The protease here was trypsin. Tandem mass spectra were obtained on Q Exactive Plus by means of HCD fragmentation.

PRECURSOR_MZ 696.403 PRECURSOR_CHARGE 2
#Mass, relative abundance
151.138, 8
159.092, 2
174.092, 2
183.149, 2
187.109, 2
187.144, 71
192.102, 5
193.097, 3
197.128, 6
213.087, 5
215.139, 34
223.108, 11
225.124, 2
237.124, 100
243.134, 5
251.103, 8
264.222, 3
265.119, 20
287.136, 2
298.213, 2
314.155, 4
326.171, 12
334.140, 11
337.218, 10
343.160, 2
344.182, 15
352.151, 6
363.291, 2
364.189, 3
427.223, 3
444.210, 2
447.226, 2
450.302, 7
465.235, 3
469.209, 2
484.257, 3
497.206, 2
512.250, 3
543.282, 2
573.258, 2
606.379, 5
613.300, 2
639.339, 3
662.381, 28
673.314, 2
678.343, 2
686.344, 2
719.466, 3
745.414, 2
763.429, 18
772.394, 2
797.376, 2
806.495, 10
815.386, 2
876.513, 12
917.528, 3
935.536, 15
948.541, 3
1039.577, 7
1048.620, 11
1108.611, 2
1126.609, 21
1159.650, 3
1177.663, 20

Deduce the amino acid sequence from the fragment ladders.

The 2+ precursor ion, m/z 696.403, has neutral mass 1390.791 Da.

Series: y; read from: C-terminus; start: water plus a proton (19.018):
y1 151.138: +132.120 = K(+4.03)
y2 264.222: +113.084 = L/I
y3 363.291: +99.069 = V
y5 606.379: +243.088 = a mass that would fit D + Q, or E + N, or G + W
y6 719.466: +113.087 = L/I
y7 806.495: +87.029 = S
y8 935.536: +129.041 = E
y9 1048.620: +113.084 = L/I
y10 1177.663: +129.043 = E
Final y -> MH+: 214.14 = a mass that would fit L/I + T

b ladder (N-terminus first), start = proton (1.007):
b2 215.139: +214.132 = a mass that would fit L/I + T
b3 344.182: +129.043 = E

These singly charged ions give only part of the sequence: [214.132 Da]ELESL[243.088 Da]VLK(+4). L stands for leucine or isoleucine, which have the same mass.

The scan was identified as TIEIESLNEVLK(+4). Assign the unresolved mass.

Gap 214.132 -> TI (214.132)
Gap 243.088 -> NE (243.086)
Peptide mass: 1390.786 Da (calculated).

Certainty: near certain
Fragment annotation: y1 +K(+4) = 151.138 | y2 +L = 264.222 | y3 +V = 363.291 | y5 +NE = 606.379 | y6 +L = 719.466 | y7 +S = 806.495 | y8 +E = 935.536 | y9 +I = 1048.620 | y10 +E = 1177.663 | b2 +TI = 215.139 | b3 +E = 344.182 | y8-H2O = 917.528 | y10-H2O = 1159.650 | b2-H2O = 197.128 | b3-H2O = 326.171 | a2 = 187.144 | internal-NEV = 343.160 | internal-ESLN = 444.210